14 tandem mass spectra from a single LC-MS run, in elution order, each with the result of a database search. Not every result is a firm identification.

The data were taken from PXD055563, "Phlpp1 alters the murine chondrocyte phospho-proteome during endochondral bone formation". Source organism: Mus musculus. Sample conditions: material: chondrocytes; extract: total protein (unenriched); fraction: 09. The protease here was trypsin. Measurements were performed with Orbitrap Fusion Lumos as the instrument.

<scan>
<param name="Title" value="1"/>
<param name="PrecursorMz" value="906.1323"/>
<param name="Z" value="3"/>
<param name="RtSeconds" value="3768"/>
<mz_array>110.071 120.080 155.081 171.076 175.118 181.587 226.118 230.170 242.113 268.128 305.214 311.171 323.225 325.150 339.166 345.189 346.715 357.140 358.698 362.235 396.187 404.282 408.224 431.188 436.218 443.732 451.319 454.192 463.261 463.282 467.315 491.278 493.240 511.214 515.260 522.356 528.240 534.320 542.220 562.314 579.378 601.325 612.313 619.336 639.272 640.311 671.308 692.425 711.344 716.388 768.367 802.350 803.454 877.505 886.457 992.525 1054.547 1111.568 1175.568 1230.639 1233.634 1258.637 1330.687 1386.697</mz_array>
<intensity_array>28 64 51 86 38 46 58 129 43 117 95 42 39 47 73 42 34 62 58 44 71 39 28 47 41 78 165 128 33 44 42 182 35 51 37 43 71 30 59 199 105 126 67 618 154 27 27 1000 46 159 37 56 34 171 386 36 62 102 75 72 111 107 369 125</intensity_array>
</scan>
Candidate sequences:
  [TMTpro]-GEAGPP[Oxidation]GPAGFAGPP[Oxidation]GADGQP[Oxidation]GAK[TMTpro]	0.75
Explained peaks: 451.319 [y1], 522.356 [y2], 579.378 [y3], 692.425 [y4], 346.715 [y4 2+], 877.505 [y6], 992.525 [y7], 1233.634 [y10], 1330.687 [y11], 362.235 [b1], 491.278 [b2], 562.314 [b3], 619.336 [b4], 716.388 [b5], 886.457 [b7], 1054.547 [b9], 1111.568 [b10], 1258.637 [b11], 1386.697 [b13], 803.454 [y5-NH3], 601.325 [b4-H2O], 463.282 [a2], 534.320 [a3], 1230.639 [a11], 155.081 [internal GP], 171.076 [internal P[Oxidation]G], 226.118 [internal AGP], 242.113 [internal QP[Oxidation]], 268.128 [internal GPP[Oxidation]], 325.150 [internal GPP[Oxidation]G], 339.166 [internal AGPP[Oxidation]], 357.140 [internal P[Oxidation]GAD], 396.187 [internal P[Oxidation]GPAG], 436.218 [internal PP[Oxidation]GPA], 454.192 [internal PP[Oxidation]GAD], 493.240 [internal PP[Oxidation]GPAG], 511.214 [internal PP[Oxidation]GADG], 542.220 [internal P[Oxidation]GADGQ], 120.080 [Imm-F], 305.214 [intact tag]

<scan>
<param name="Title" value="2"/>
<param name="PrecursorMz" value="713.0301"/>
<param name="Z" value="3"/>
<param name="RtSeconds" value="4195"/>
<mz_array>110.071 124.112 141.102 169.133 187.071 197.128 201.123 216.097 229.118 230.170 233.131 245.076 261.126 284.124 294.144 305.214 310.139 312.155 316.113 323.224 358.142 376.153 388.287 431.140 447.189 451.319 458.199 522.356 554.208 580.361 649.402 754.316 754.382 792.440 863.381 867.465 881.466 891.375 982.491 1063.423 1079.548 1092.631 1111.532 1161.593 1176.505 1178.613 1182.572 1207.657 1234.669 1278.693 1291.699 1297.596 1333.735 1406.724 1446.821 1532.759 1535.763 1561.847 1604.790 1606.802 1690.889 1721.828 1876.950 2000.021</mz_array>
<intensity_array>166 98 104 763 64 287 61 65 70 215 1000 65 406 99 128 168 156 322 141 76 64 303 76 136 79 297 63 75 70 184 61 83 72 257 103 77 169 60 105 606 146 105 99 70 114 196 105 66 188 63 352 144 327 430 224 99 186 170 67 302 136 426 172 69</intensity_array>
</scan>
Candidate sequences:
  M[Oxidation]LDAEDIVNTARPDEK[TMTpro]	0.99
Explained peaks: 451.319 [y1], 580.361 [y2], 792.440 [y4], 1234.669 [y8], 1333.735 [y9], 1446.821 [y10], 1561.847 [y11], 1690.889 [y12], 881.466 [y13 2+], 1876.950 [y14], 261.126 [b2], 376.153 [b3], 447.189 [b4], 197.128 [b2-CH4SO], 312.155 [b3-CH4SO], 358.142 [b3-H2O], 233.131 [a2], 316.113 [internal DAE], 431.140 [internal DAED], 305.214 [intact tag]

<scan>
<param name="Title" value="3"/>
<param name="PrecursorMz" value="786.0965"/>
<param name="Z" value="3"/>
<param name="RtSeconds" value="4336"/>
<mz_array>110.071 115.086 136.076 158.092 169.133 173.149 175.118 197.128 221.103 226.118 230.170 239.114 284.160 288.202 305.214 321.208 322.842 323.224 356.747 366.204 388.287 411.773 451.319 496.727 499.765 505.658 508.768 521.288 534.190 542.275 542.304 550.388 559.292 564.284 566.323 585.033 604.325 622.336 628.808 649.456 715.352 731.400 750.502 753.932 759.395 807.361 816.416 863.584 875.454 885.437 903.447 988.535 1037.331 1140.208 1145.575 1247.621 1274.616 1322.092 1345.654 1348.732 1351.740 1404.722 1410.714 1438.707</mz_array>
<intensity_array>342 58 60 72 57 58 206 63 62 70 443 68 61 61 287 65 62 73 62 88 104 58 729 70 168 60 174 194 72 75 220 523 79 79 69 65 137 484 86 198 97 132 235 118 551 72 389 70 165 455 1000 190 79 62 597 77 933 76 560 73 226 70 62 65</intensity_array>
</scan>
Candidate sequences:
  [TMTpro]-SETHGSLEEAM[Oxidation]LTVVK[TMTpro] with an M+1 precursor	0.99
Explained peaks: 451.319 [y1], 550.388 [y2], 649.456 [y3], 750.502 [y4], 863.584 [y5], 521.288 [b2], 622.336 [b3], 759.395 [b4], 816.416 [b5], 903.447 [b6], 508.768 [b7 2+], 1145.575 [b8], 1274.616 [b9], 1345.654 [b10], 604.325 [b3-H2O], 885.437 [b6-H2O], 499.765 [b7-H2O 2+], 564.284 [b8-H2O 2+], 628.808 [b9-H2O 2+], 731.400 [a4], 875.454 [a6], 221.103 [internal TH-H2O], 239.114 [internal TH], 110.071 [Imm-H], 305.214 [intact tag]

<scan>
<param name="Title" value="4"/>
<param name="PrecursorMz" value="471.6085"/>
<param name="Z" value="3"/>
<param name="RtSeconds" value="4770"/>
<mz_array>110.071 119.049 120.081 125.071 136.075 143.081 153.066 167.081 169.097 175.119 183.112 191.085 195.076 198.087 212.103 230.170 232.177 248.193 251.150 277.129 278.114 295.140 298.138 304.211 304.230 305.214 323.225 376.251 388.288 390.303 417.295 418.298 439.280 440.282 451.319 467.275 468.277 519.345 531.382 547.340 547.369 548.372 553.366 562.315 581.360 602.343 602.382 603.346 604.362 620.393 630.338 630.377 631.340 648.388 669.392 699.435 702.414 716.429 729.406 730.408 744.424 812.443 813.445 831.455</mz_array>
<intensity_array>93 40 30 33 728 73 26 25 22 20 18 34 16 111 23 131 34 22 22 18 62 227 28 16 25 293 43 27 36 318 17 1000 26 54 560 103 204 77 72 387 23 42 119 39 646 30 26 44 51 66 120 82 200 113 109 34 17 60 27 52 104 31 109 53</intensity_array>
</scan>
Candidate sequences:
  [TMTpro]-IYSYHLRR with an M+1 precursor	0.85
Explained peaks: 175.119 [y1], 744.424 [y5], 418.298 [b1], 581.360 [b2], 831.455 [b4], 813.445 [b4-H2O], 390.303 [a1], 553.366 [a2], 251.150 [internal HL], 110.071 [Imm-H], 136.075 [Imm-Y], 305.214 [intact tag]

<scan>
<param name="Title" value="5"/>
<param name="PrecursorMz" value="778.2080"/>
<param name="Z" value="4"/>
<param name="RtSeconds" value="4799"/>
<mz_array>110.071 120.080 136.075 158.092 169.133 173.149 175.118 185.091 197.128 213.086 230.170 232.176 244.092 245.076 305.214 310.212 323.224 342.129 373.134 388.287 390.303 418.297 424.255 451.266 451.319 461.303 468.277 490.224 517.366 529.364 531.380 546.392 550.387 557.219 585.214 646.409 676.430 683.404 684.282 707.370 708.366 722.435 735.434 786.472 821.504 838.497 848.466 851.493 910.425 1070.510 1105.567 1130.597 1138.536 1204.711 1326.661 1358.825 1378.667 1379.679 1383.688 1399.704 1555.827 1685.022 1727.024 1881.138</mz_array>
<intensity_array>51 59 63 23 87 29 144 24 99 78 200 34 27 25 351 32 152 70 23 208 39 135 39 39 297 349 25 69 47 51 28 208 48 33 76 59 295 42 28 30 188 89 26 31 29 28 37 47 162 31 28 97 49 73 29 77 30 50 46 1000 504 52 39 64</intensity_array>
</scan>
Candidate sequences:
  LK[TMTpro]PDEGGEVPVLNVSYK[TMTpro]PQK[TMTpro]	0.90
Explained peaks: 451.319 [y1], 676.430 [y3], 1358.825 [y6], 786.472 [y8 2+], 1685.022 [y9], 1881.138 [y11], 546.392 [b2], 1130.597 [b8], 529.364 [b2-NH3], 136.075 [Imm-Y], 305.214 [intact tag]

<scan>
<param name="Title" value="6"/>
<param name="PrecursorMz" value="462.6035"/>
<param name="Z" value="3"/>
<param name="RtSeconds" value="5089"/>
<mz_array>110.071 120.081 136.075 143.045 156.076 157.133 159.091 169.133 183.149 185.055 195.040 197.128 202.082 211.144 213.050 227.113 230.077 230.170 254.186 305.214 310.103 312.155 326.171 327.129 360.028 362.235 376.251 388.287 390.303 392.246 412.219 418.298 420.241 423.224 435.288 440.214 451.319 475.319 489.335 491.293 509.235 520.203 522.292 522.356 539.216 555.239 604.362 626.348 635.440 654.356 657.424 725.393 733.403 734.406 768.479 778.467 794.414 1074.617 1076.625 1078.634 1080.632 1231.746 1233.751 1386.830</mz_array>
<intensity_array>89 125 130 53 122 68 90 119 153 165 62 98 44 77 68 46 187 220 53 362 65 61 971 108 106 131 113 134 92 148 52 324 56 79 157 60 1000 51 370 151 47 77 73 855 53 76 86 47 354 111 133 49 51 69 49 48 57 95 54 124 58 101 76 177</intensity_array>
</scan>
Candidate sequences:
  DNPLDPVLAK[TMTpro]	0.99
Explained peaks: 451.319 [y1], 522.356 [y2], 635.440 [y3], 230.077 [b2], 327.129 [b3], 440.214 [b4], 555.239 [b5], 213.050 [b2-NH3], 310.103 [b3-NH3], 202.082 [a2], 412.219 [a4], 312.155 [internal DPV], 326.171 [internal PLD], 423.224 [internal PLDP], 522.292 [internal PLDPV], 305.214 [intact tag]

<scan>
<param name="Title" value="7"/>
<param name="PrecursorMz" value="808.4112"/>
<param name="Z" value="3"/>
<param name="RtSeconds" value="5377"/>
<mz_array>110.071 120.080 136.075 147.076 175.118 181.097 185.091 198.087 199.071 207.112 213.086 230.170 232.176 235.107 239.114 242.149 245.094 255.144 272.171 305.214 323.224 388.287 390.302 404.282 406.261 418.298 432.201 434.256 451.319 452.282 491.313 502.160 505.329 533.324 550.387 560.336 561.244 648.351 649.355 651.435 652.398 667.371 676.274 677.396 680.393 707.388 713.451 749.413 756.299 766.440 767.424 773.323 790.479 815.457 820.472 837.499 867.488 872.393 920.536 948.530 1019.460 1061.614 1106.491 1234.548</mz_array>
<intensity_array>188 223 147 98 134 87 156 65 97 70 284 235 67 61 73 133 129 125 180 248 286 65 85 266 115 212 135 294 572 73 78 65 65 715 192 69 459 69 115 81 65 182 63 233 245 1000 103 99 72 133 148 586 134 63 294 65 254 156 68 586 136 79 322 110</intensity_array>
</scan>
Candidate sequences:
  [TMTpro]-VSSELQIQQSFVPDEC[Carbamidomethyl]PR	0.99
Explained peaks: 175.118 [y1], 272.171 [y2], 432.201 [y3], 561.244 [y4], 676.274 [y5], 773.323 [y6], 872.393 [y7], 1019.460 [y8], 1106.491 [y9], 1234.548 [y10], 404.282 [b1], 491.313 [b2], 707.388 [b4], 820.472 [b5], 948.530 [b6], 1061.614 [b7], 255.144 [y2-NH3], 756.299 [y6-NH3], 560.336 [b3-H2O], 920.536 [a6], 185.091 [internal PD-CO], 207.112 [internal SF-CO], 213.086 [internal PD], 235.107 [internal SF], 242.149 [internal LQ], 502.160 [internal PDEC[Carbamidomethyl]], 120.080 [Imm-F], 305.214 [intact tag]

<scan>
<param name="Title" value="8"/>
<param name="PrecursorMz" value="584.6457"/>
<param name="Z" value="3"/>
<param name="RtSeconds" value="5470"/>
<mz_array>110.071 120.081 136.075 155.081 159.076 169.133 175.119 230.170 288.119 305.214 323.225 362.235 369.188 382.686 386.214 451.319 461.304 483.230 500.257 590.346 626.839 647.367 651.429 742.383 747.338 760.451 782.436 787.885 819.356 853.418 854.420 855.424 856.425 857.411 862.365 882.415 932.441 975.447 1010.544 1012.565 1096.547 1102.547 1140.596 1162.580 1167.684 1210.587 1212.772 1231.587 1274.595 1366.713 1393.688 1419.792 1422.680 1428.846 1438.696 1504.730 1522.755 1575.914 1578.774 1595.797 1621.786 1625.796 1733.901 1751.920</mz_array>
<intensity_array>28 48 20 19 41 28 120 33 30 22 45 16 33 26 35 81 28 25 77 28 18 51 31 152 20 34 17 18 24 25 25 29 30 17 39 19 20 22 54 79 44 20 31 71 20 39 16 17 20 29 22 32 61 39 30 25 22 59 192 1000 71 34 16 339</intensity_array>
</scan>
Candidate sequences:
  [TMTpro]-GVEGLIDIENPNR plus a sodium ion in place of a proton (+21.982 Da), site not determined	0.90
Explained peaks: 175.119 [y1], 386.214 [y3], 500.257 [y4], 742.383 [y6], 1162.580 [y10], 362.235 [b1], 461.304 [b2], 590.346 [b3], 647.367 [b4], 760.451 [b5], 1010.544 [b7], 1366.713 [b10], 369.188 [y3-NH3], 483.230 [y4-NH3], 862.365 [y7-NH3], 975.447 [y8-NH3], 1274.595 [y11-NH3], 1751.920 [precursor], 305.214 [intact tag]

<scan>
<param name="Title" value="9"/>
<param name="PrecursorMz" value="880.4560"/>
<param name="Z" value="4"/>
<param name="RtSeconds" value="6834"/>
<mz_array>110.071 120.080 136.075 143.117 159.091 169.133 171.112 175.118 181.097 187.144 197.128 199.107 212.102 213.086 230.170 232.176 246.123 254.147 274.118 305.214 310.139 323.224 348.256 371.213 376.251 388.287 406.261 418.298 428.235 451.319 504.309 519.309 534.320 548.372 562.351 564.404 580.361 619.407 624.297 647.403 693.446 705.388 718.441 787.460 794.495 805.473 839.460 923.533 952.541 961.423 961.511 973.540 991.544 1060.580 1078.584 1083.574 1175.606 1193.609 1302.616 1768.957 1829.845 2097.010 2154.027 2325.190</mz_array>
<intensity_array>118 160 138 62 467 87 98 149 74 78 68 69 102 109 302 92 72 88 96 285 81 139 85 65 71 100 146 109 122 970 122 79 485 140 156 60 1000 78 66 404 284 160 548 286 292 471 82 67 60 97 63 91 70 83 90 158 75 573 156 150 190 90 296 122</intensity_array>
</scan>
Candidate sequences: no confident match

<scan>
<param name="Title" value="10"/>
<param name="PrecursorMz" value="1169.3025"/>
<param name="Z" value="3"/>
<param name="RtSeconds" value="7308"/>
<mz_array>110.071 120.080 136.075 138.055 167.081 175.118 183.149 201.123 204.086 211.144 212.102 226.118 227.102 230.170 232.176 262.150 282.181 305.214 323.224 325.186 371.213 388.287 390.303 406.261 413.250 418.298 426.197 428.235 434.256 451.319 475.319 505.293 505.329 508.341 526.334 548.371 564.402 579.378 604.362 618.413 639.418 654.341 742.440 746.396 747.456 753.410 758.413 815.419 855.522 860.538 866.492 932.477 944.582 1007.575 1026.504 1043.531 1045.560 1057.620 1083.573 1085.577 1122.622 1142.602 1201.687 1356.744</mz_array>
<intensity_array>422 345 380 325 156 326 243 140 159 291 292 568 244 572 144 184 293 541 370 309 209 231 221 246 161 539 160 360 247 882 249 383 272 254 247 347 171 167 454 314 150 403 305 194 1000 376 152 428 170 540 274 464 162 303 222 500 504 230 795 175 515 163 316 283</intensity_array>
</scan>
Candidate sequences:
  [TMTpro]-TVLELM[Oxidation]NPEAQLPQVYPFAADLYQK[TMTpro] with an M+3 precursor	0.90
Explained peaks: 451.319 [y1], 579.378 [y2], 742.440 [y3], 855.522 [y4], 1356.744 [y9], 406.261 [b1], 505.329 [b2], 618.413 [b3], 747.456 [b4], 860.538 [b5], 1007.575 [b6], 1057.620 [b7-CH4SO], 325.186 [internal PQV], 426.197 [internal PEAQ], 120.080 [Imm-F], 136.075 [Imm-Y], 305.214 [intact tag]

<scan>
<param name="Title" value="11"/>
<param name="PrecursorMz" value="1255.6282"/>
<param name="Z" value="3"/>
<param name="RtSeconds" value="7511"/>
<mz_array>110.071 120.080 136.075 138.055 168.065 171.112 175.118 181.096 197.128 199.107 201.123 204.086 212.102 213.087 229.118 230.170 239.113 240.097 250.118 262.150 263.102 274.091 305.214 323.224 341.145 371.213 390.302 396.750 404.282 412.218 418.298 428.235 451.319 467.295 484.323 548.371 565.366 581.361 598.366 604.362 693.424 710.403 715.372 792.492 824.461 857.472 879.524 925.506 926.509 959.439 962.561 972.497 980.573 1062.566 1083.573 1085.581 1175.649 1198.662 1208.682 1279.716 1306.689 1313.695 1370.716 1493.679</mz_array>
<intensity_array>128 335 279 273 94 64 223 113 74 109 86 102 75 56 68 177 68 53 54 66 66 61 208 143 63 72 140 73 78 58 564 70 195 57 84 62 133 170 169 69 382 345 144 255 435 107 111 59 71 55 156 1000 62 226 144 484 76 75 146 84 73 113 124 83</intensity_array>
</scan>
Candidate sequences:
  [TMTpro]-LFQVSTLDAALSGNLSGVEGFTTQEDQEM[Oxidation]LSR with an M+1 precursor	0.90
Explained peaks: 175.118 [y1], 262.150 [y2], 418.298 [b1], 565.366 [b2], 693.424 [b3], 792.492 [b4], 879.524 [b5], 980.573 [b6], 1208.682 [b8], 1279.716 [b9], 715.372 [y6-CH4SO], 959.439 [y8-CH4SO], 1493.679 [y13-CH4SO], 962.561 [b6-H2O], 390.302 [a1], 120.080 [Imm-F], 305.214 [intact tag]

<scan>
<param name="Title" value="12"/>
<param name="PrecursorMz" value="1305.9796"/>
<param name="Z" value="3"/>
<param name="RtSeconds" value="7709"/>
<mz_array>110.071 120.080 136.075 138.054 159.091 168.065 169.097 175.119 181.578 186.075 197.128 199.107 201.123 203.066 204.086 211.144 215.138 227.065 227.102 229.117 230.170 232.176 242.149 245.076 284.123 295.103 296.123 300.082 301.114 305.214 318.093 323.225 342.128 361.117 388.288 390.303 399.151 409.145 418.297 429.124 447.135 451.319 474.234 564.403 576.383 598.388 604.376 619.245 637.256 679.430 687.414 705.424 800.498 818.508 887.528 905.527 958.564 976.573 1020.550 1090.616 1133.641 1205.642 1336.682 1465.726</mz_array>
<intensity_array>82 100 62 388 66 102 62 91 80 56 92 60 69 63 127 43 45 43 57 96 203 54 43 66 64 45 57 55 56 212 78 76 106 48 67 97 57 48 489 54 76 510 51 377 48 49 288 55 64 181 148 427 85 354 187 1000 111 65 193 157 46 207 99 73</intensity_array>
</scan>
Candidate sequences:
  [TMTpro]-LWTLSANDMEDDSVDLIDSDELLDPEDLK[TMTpro] with an M+1 precursor	0.99
Explained peaks: 451.319 [y1], 564.403 [y2], 679.430 [y3], 1020.550 [y6], 1133.641 [y7], 418.297 [b1], 604.376 [b2], 705.424 [b3], 818.508 [b4], 976.573 [b6], 1090.616 [b7], 1205.642 [b8], 1336.682 [b9], 1465.726 [b10], 687.414 [b3-H2O], 800.498 [b4-H2O], 887.528 [b5-H2O], 958.564 [b6-H2O], 390.303 [a1], 576.383 [a2], 197.128 [internal TL-H2O], 199.107 [internal PE-CO], 201.123 [internal LS], 203.066 [internal DS], 215.138 [internal TL], 227.065 [internal ED-H2O], 227.102 [internal PE], 229.117 [internal DL], 245.076 [internal ED], 300.082 [internal DDS-H2O], 301.114 [internal AND], 318.093 [internal DDS], 342.128 [internal DPE], 361.117 [internal NDM], 447.135 [internal EDDS], 159.091 [Imm-W], 305.214 [intact tag]

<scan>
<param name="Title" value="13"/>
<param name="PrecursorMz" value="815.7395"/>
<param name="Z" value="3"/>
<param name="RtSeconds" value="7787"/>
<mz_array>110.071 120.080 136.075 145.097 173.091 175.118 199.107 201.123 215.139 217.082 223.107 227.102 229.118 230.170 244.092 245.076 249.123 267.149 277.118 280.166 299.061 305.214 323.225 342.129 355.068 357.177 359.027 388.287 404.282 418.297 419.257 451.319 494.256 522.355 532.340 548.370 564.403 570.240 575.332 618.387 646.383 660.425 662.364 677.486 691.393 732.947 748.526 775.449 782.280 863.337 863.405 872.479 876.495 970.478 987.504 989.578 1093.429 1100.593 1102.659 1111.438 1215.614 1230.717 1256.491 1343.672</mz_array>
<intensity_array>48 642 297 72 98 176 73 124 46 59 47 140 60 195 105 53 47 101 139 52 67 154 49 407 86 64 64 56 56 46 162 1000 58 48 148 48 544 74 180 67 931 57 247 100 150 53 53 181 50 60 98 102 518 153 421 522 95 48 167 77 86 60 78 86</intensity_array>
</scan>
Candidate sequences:
  TASYDEDVETYFFEALLK[TMTpro]	0.90
Explained peaks: 451.319 [y1], 564.403 [y2], 677.486 [y3], 748.526 [y4], 173.091 [b2], 782.280 [b7], 1111.438 [b10], 863.337 [b8-H2O], 1093.429 [b10-H2O], 1256.491 [b11-H2O], 145.097 [a2], 120.080 [Imm-F], 136.075 [Imm-Y], 305.214 [intact tag]

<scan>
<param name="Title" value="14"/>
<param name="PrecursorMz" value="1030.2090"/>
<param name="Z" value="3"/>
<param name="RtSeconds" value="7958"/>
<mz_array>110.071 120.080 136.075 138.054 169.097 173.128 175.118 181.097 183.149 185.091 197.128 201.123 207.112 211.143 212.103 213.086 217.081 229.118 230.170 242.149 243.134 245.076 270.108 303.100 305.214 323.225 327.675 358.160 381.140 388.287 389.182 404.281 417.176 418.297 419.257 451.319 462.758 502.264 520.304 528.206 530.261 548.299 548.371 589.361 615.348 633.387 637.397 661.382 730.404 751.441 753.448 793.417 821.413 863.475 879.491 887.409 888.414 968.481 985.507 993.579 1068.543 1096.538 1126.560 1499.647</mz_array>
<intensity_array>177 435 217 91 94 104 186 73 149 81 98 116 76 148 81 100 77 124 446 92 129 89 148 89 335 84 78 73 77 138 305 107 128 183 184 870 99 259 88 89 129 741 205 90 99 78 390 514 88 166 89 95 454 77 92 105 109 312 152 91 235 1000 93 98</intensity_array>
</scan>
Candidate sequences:
  [TMTpro]-NEIC[Carbamidomethyl]FQPN[Deamidated]GFLIEDILQNWK[TMTpro] with an M+1 precursor	0.85
Explained peaks: 451.319 [y1], 637.397 [y2], 751.441 [y3], 879.491 [y4], 419.257 [b1], 548.299 [b2], 661.382 [b3], 821.413 [b4], 968.481 [b5], 1096.538 [b6], 520.304 [a2], 633.387 [a3], 793.417 [a4], 1068.543 [a6], 185.091 [internal PN[Deamidated]-CO], 201.123 [internal DI-CO], 213.086 [internal PN[Deamidated]], 217.081 [internal ED-CO], 229.118 [internal DI], 242.149 [internal LQ], 243.134 [internal EI], 245.076 [internal ED], 270.108 [internal PN[Deamidated]G], 358.160 [internal IED], 417.176 [internal PN[Deamidated]GF], 530.261 [internal PN[Deamidated]GFL], 120.080 [Imm-F], 305.214 [intact tag]